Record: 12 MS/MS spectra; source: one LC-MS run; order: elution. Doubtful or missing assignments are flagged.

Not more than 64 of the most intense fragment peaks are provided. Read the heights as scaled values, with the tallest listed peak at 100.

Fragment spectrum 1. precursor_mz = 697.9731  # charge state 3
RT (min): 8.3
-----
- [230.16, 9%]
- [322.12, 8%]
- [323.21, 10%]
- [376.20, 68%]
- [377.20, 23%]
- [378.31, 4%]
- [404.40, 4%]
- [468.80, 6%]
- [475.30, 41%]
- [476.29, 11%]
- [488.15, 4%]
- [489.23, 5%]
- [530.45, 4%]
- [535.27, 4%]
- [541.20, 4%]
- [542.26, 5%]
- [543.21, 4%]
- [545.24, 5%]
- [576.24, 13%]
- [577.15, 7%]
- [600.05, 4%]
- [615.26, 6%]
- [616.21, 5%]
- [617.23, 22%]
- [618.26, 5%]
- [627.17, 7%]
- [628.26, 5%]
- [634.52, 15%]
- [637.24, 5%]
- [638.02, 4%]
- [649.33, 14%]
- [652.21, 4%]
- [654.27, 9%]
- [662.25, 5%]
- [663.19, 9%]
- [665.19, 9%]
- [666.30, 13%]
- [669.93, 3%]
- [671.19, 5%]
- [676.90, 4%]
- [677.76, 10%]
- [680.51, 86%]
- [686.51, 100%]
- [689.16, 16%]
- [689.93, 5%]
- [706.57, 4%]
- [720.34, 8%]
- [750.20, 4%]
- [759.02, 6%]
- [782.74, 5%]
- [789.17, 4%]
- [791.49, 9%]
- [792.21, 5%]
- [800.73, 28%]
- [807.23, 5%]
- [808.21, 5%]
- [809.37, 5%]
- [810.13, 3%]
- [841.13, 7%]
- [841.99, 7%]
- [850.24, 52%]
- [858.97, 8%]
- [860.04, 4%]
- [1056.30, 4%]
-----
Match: unknown
Measured neutral mass: 2090.897 Da

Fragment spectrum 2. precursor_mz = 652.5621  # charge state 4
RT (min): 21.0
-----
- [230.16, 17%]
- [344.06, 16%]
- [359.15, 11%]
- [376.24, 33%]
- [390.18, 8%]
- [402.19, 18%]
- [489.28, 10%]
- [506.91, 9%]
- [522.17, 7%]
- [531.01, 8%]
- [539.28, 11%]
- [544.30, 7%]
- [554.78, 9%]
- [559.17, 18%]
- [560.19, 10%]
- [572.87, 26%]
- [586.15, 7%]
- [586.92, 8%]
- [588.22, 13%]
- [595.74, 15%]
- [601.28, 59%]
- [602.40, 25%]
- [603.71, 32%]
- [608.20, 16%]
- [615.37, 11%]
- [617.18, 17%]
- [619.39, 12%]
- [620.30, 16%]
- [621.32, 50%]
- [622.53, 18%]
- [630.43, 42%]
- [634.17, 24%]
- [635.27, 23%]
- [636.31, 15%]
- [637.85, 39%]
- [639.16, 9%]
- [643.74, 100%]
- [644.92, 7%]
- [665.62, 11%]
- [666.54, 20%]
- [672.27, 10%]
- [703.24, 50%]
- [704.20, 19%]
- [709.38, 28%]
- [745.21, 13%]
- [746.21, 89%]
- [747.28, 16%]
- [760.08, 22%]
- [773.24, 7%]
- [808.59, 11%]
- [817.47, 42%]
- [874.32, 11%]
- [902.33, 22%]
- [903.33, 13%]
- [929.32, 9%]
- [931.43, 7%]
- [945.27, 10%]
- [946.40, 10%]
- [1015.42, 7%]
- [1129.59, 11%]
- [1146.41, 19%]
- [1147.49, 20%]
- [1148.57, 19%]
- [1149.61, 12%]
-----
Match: (tmt)-EEEEPMDTSSVTHTEHYK(tmt) [firm]
Chemical formula: C105[13C]8H173N25[15N]2O41S; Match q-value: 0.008; Measured neutral mass: 2606.219 Da
Fragment ions: y1 at 376.24 | y2 at 539.28 | y7 2+ at 572.87 | y10 2+ at 709.38 | y11 2+ at 760.08 | y12 2+ at 817.47 | y14 2+ at 931.43 | y14 3+ at 621.32 | b1 at 359.15 | b3 at 617.18 | b4 at 746.21 | b9 2+ at 639.16 | b14 2+ at 902.33 | b9-H2O 2+ at 630.43 | b4 13C at 747.28

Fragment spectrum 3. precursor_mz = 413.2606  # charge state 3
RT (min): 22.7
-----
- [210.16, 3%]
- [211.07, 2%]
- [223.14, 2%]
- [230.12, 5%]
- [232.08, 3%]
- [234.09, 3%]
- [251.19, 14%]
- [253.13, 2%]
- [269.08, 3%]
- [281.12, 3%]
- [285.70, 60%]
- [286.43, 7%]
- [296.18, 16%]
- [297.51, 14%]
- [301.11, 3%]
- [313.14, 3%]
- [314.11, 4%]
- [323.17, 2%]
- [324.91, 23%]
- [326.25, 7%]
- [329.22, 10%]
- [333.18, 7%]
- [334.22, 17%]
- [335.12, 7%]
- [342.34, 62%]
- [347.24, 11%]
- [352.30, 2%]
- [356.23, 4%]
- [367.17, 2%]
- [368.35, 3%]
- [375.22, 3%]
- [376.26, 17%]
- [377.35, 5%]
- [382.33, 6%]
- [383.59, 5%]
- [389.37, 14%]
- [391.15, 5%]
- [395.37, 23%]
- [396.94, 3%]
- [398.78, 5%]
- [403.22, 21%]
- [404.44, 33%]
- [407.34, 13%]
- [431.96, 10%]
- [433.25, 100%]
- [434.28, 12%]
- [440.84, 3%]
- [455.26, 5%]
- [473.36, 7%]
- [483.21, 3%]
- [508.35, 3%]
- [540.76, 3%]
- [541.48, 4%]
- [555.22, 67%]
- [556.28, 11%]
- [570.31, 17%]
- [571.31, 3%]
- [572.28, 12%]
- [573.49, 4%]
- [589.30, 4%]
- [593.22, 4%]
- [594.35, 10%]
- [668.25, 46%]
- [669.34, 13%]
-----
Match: (tmt)-VPELHGK(tmt) [fair]
Measured neutral mass: 1236.760 Da
Fragment ions: y1 at 376.26 | y2 at 433.25 | y3 at 570.31 | y3 2+ at 285.70 | y4 2+ at 342.34 | y6 2+ at 455.26 | b1 at 329.22 | b3 at 555.22 | b4 at 668.25 | b5 2+ at 403.22 | b6 2+ at 431.96 | y1 13C at 377.35 | y2 13C at 434.28 | b3 13C at 556.28 | y3 13C at 571.31 | b4 13C at 669.34

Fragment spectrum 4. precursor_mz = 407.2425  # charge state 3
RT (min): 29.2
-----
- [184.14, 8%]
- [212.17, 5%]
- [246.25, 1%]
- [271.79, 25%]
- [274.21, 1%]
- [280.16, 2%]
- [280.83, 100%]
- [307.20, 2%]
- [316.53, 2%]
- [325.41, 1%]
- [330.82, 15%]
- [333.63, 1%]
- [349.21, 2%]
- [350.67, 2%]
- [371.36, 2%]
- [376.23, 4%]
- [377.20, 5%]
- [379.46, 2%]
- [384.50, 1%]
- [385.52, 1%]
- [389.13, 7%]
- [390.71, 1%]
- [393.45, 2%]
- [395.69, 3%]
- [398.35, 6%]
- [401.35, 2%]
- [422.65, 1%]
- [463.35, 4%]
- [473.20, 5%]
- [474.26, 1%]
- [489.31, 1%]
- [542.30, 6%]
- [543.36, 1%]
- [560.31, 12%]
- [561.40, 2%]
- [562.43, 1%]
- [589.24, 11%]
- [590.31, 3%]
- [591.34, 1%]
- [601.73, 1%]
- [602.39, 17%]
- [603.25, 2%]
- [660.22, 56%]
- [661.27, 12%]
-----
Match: (tmt)-MDLAPSK(tmt) [fair]
Measured neutral mass: 1218.706 Da
Fragment ions: y1 at 376.23 | y2 at 463.35 | y3 at 560.31 | y3 2+ at 280.83 | b3 at 589.24 | b4 at 660.22 | b4 2+ at 330.82 | y3-H2O at 542.30 | y3-H2O 13C at 543.36 | y3 13C at 561.40 | b3 13C at 590.31 | b4 13C at 661.27

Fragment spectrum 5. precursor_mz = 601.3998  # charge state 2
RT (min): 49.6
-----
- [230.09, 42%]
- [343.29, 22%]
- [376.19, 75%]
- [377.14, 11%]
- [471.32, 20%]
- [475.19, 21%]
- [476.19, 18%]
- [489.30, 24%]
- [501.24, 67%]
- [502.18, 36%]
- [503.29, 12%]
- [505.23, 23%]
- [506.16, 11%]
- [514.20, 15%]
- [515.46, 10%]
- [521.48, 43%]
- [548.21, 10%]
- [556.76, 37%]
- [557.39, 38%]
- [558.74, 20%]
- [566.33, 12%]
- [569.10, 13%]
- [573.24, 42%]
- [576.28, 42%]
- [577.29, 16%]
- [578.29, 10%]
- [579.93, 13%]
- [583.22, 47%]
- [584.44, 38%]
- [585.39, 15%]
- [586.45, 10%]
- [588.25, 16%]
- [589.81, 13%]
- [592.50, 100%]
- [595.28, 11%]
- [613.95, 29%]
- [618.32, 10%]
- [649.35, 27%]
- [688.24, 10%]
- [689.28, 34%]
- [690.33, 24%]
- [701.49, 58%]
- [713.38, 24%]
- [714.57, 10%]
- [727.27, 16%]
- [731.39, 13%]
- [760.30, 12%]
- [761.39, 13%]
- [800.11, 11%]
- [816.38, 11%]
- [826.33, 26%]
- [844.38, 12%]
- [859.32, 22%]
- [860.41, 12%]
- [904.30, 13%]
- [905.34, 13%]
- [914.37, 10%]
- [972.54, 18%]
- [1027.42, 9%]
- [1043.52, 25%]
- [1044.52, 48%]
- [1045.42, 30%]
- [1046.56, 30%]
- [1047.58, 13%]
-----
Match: (tmt)-GVDLLVK(tmt) [tentative]
Measured neutral mass: 1200.785 Da
Fragment ions: y1 at 376.19 | y2 at 475.19 | y3 at 588.25 | y4 at 701.49 | y5 at 816.38 | b3 at 501.24 | b5 at 727.27 | b6 at 826.33 | prec-H2O 2+ at 592.50 | y1 13C at 377.14

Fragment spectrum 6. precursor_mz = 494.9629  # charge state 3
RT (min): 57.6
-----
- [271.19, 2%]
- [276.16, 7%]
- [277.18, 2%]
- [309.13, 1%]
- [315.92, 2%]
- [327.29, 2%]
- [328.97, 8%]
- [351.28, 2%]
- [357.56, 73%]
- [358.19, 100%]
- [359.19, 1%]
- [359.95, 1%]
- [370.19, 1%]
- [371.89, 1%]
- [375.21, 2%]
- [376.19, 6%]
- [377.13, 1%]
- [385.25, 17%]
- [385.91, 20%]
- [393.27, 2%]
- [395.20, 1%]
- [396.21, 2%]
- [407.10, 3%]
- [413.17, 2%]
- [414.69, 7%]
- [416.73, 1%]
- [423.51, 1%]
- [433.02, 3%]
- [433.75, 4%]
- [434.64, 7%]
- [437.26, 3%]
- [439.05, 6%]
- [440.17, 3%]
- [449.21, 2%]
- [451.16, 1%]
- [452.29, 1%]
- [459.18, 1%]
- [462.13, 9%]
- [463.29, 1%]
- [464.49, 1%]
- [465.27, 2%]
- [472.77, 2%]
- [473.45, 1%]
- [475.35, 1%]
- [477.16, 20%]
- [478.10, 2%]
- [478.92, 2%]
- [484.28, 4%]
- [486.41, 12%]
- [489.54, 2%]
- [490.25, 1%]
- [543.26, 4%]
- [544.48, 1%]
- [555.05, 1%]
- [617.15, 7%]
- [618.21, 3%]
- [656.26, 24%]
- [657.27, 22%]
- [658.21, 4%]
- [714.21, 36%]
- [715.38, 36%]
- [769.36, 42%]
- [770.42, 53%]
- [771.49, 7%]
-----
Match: no peptide assigned
Measured neutral mass: 1481.867 Da

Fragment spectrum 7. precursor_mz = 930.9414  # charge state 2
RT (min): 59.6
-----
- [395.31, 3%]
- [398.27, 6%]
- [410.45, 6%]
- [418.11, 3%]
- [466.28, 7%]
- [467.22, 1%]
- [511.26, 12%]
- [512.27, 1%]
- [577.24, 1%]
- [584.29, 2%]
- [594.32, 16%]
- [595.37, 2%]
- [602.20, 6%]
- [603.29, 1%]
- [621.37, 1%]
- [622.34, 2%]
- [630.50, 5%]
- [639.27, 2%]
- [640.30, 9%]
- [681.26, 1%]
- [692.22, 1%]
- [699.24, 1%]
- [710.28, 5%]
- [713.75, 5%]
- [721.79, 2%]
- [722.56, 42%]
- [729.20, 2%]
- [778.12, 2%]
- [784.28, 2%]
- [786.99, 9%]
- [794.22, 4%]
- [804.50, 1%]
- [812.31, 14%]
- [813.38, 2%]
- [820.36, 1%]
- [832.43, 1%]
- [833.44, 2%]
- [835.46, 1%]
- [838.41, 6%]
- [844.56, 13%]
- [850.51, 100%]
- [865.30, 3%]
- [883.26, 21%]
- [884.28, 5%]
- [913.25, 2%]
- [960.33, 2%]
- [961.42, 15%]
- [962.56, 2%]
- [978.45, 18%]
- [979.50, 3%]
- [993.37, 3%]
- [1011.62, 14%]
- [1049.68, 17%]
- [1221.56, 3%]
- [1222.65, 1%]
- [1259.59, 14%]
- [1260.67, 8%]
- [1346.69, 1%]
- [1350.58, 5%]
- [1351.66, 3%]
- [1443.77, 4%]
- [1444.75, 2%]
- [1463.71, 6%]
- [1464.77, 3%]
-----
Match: not identified
Measured neutral mass: 1859.868 Da

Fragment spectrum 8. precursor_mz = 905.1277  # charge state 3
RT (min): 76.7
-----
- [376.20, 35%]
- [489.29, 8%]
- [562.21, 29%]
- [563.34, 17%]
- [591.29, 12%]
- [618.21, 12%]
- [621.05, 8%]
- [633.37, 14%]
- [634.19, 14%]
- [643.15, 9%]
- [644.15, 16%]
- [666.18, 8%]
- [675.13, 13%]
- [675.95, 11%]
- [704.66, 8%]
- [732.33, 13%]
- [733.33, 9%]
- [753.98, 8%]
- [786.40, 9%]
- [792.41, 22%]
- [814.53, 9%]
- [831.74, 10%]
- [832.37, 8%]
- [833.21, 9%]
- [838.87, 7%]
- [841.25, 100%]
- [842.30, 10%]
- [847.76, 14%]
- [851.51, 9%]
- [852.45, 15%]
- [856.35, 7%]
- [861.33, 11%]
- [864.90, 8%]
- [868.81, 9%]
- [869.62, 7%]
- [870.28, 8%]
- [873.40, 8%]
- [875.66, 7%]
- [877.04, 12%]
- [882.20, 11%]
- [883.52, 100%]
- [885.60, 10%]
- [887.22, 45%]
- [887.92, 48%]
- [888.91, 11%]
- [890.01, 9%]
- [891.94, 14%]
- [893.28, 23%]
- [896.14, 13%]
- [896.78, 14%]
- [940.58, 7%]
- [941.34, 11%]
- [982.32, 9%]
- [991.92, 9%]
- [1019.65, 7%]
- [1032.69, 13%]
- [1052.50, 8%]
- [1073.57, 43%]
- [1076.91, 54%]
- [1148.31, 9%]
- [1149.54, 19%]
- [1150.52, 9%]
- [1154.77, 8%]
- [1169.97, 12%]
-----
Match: unidentified
Measured neutral mass: 2712.361 Da

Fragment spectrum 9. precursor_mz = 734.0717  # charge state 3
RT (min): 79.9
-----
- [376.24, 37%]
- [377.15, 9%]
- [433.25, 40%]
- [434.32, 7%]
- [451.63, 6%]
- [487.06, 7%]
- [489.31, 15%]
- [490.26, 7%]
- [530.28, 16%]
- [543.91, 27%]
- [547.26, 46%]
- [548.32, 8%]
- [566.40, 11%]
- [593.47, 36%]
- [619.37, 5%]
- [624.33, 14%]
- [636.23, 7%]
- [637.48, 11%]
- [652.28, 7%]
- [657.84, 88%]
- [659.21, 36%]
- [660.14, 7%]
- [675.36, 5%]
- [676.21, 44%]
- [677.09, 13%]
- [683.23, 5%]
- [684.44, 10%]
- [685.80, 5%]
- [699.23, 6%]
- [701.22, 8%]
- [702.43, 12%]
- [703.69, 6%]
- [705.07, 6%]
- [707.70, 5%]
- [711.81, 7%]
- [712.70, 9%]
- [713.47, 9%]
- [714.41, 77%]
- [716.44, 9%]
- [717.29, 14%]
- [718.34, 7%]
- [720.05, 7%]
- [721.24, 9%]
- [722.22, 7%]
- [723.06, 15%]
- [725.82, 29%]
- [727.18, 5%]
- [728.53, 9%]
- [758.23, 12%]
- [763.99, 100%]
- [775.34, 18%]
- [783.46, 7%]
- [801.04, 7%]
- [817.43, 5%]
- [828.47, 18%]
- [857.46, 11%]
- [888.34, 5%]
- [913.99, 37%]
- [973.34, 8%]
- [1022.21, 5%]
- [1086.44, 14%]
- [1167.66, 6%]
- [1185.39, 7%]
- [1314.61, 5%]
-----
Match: unknown
Measured neutral mass: 2199.193 Da

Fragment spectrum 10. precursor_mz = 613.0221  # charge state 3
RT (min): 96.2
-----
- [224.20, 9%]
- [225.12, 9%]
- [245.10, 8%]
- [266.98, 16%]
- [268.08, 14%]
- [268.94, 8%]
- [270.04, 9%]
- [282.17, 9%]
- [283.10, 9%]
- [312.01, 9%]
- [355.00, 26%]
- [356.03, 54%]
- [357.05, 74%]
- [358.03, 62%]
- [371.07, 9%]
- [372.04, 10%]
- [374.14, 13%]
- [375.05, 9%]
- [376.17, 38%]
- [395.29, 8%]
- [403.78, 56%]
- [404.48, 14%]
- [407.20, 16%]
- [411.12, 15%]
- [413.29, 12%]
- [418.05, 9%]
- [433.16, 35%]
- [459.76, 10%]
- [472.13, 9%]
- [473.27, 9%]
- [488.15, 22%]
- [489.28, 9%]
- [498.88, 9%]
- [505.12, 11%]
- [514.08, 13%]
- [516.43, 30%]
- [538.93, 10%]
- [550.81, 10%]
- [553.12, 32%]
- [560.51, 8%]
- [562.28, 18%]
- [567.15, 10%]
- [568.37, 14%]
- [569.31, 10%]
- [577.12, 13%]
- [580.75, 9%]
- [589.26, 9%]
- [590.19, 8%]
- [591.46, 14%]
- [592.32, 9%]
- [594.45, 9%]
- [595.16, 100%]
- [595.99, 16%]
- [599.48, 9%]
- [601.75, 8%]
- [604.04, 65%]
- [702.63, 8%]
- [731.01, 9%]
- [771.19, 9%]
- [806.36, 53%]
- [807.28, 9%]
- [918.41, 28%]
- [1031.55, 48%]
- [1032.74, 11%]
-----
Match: (tmt)-IDALEFLPFEGK(tmt) [good]
Chemical formula: C82[13C]8H139N15[15N]2O23; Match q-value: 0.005; Measured neutral mass: 1836.044 Da
Fragment ions: y1 at 376.17 | y2 at 433.16 | y3 at 562.28 | y5 at 806.36 | y5 2+ at 403.78 | b6 at 918.41 | b6 2+ at 459.76 | b7 at 1031.55 | b7 2+ at 516.43 | y5 13C at 807.28 | b7 13C at 1032.74

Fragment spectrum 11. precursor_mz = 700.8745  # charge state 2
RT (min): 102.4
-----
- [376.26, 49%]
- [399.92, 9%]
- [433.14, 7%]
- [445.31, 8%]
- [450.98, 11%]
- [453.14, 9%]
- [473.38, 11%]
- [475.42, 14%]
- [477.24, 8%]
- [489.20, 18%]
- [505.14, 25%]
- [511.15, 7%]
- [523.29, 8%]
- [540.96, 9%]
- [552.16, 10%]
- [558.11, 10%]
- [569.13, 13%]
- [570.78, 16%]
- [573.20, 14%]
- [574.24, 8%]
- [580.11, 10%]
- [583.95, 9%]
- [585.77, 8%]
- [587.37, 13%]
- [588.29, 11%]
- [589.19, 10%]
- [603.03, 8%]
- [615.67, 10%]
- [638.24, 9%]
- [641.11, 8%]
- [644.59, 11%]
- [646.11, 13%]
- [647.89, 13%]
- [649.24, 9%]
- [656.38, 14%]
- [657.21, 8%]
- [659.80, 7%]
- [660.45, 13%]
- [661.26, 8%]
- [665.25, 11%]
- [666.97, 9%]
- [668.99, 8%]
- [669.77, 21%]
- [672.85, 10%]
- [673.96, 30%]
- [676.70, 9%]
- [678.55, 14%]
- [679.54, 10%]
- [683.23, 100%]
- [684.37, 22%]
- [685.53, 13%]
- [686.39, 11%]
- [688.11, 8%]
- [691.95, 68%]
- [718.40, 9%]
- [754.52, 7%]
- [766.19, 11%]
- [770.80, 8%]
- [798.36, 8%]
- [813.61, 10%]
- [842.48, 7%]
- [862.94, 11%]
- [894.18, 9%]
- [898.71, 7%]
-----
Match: none found
Measured neutral mass: 1399.734 Da

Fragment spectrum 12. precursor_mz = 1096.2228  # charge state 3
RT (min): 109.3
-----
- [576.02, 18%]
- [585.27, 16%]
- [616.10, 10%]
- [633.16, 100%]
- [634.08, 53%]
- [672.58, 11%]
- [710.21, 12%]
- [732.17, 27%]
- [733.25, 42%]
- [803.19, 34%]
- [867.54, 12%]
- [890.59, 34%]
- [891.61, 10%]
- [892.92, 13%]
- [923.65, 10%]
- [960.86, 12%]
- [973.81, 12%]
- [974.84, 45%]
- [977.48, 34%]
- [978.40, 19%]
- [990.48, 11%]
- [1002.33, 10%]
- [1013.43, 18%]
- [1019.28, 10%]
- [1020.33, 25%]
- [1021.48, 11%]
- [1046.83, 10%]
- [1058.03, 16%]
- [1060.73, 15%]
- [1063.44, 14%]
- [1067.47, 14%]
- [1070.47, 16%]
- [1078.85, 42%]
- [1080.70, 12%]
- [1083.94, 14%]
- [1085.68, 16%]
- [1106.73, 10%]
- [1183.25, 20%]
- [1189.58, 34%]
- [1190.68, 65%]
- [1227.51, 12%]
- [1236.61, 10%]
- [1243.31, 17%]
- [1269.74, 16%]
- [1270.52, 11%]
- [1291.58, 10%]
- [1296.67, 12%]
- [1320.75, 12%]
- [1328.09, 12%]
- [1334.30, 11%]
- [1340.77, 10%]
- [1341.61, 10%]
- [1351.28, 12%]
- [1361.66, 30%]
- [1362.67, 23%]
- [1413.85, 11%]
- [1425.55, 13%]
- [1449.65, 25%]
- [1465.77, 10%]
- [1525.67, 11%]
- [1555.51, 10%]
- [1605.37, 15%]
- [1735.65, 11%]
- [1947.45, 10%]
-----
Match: no peptide assigned
Measured neutral mass: 3285.647 Da

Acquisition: The sample analysed here came from Homo sapiens. For digestion, trypsin was used. Note that fragmentation was by CID. Expect fragment mass errors of up to 0.5 m/z.